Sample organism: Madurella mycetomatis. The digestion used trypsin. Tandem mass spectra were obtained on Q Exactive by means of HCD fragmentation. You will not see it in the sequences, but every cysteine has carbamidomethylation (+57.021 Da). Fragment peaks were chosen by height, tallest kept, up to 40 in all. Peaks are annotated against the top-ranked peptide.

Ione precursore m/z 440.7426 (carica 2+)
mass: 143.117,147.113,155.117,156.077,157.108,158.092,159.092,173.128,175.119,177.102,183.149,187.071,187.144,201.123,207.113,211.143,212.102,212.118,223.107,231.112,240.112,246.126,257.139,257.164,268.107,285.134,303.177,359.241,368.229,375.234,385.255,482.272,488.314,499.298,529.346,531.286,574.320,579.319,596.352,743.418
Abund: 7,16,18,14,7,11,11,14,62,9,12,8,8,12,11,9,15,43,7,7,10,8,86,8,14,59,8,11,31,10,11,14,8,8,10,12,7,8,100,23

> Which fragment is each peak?
175.119	y1
385.255	y3
499.298	y4
596.352	y5
743.418	y6
285.134	b2
157.108	y1-H2O
158.092	y1-NH3
368.229	y3-NH3
482.272	y4-NH3
579.319	y5-NH3
257.139	a2
183.149	int PL-CO
211.143	int PL
212.102	int PN

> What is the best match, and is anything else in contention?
{"HFPNPLR": "almost certain"}

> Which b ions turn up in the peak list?
b2.

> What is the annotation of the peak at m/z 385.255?
You are looking at y3 at m/z 385.255, which corresponds to the last 3 residues (PLR), charge 1+.

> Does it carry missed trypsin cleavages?
It has none.